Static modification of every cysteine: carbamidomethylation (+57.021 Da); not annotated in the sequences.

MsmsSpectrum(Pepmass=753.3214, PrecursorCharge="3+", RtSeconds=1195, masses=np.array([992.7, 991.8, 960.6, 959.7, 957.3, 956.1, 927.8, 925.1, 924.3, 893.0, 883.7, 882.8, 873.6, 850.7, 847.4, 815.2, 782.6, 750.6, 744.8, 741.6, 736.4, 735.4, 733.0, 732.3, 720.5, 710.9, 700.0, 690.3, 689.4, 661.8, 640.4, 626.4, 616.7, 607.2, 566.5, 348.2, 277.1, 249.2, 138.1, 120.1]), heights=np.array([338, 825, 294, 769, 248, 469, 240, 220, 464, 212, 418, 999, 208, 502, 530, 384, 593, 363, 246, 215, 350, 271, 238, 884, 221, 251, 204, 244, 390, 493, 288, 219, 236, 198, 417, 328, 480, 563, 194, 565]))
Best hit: FEAM[Oxidation]AETSEDSM[Oxidation]RDHLSGGR (strong, 90%)
PTMs: oxidation on M4 and oxidation on M12 | Chemical formula: C89H140N28O37S2 | Theoretical neutral mass: 2256.9376 Da | Cleavages seen: 6 of 19 | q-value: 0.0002 | Protein match: Uncharacterized protein (TGME49_307020, A0A125YMY2) | Observed mass: 2256.942 Da | Order not fixed by the main ion series: F1-E2, A5-E6, T7-R13, H15-R20
Peak labels: 120.1 = Imm-F; 249.2 = a2; 277.1 = b2; 348.2 = b3; 566.5 = y10(2+) or b5; 626.4 = y6; 741.6 = y7; 782.6 = y14(2+); 873.6 = y16-H2O(2+); 882.8 = y16(2+); 956.1 = y17(2+); 991.8 = y18(2+)

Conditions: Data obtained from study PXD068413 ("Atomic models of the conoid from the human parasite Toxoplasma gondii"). The specimen is from Toxoplasma gondii. Cleavage enzyme: trypsin. Mass spectrometer used: Orbitrap Eclipse. MS2 resolution: low (0.5 m/z tolerance).